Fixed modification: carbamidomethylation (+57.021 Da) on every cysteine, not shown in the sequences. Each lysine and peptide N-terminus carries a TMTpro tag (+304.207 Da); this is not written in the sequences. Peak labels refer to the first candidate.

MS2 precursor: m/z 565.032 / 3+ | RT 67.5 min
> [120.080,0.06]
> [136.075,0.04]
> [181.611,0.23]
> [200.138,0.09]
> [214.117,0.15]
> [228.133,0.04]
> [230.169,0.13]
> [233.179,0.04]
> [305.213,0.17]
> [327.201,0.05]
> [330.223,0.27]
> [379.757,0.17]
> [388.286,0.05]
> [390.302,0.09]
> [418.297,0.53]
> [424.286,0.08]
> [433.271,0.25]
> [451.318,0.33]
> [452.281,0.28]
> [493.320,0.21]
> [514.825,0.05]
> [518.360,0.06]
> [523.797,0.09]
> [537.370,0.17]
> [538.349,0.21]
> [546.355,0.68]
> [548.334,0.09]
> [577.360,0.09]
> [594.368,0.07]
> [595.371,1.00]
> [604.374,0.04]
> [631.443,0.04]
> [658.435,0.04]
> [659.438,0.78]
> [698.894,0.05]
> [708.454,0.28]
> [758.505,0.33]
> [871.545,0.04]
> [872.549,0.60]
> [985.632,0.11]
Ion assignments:
ion	m/z
int(NL-CO)	200.138
int(VN)	214.117
int(NL)	228.133
whole tag	305.213
int(IVN)	327.201
b1	433.271
y1	451.318
a2	518.360
y2	538.349
b2	546.355
y3-H2O	577.360
y3	595.371
a3	631.443
b3	659.438
y4	708.454
b4	758.505
b5	872.549
b6	985.632
Peptide: QIIVNLLGSK (near certain)
Mods: only the fixed ones; Elemental formula: C65[13C]14H139N15[15N]4O20; Matched intensity: 65%; Bond coverage: 9 of 9; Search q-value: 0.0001; Neutral mass: 1692.074 Da

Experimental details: The biological source of the sample is Homo sapiens. The sample: material: Merkel cell carcinoma cells. For digestion, trypsin was used. Mass spectrometer Orbitrap Eclipse, fragmentation HCD.